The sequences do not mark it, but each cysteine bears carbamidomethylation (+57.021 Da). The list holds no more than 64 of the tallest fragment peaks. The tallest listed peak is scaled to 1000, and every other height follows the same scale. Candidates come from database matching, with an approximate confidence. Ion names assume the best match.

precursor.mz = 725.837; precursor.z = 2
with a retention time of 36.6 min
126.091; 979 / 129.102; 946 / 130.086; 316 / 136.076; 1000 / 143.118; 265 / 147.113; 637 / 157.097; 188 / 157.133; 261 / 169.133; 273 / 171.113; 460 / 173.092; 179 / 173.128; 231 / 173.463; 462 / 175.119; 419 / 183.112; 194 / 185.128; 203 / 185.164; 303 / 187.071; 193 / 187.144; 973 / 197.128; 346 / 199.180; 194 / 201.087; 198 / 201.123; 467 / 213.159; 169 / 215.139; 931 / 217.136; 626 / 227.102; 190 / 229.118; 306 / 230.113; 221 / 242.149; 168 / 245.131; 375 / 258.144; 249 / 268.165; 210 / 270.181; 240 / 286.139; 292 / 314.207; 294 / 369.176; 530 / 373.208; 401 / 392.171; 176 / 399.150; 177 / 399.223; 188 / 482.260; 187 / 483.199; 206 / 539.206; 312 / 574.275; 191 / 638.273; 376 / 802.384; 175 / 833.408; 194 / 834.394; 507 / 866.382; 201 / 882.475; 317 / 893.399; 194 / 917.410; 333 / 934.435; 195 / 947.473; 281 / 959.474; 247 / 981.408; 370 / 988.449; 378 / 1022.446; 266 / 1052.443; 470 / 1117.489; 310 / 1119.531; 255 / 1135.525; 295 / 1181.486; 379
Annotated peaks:
175.119  y1 +R
392.171  y3 +CG
1052.443  y9
1181.486  y10 +E
171.113  b2 +IG
270.181  b3 +V
399.223  b4 +E
143.118  a2
Likeliest peptide: IGVESDDIVMCGR - very likely, 90%
PTMs: only the fixed ones | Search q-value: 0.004 | Order not fixed by the main ion series: I1-G2, S5-M10, C11-G12

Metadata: The protease here was trypsin. Spectra were acquired by HCD fragmentation; the instrument was Orbitrap Fusion.